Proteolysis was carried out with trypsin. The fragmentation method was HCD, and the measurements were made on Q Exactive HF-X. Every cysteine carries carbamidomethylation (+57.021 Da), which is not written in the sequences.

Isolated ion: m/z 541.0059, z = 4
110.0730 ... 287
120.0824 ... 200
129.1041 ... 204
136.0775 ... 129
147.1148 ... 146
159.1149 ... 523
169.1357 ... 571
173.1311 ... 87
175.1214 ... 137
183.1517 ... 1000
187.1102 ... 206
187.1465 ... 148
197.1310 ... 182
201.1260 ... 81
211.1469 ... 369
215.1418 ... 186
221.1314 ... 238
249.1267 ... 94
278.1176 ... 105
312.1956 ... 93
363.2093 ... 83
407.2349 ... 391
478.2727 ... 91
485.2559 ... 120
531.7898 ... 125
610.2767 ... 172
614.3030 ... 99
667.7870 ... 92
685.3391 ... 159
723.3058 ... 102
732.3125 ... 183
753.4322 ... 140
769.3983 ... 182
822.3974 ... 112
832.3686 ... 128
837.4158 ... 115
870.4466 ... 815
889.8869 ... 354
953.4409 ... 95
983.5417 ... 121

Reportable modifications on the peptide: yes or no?
No, nothing to report.

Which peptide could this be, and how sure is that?
PVSVDSIEDHEMHAEFYR
Confidence in the match: 99%

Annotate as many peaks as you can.
y1: 175.1214
y3: 485.2559
y4: 614.3030
y5: 685.3391
y6: 822.3974
y7: 953.4409
y9 2+: 610.2767
y10 2+: 667.7870
y11 2+: 732.3125
y13 2+: 832.3686
y14 2+: 889.8869
b2: 197.1310
y11-H2O 2+: 723.3058
a2: 169.1357
immonium H: 110.0730
immonium F: 120.0824
immonium Y: 136.0775

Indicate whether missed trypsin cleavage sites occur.
None were missed.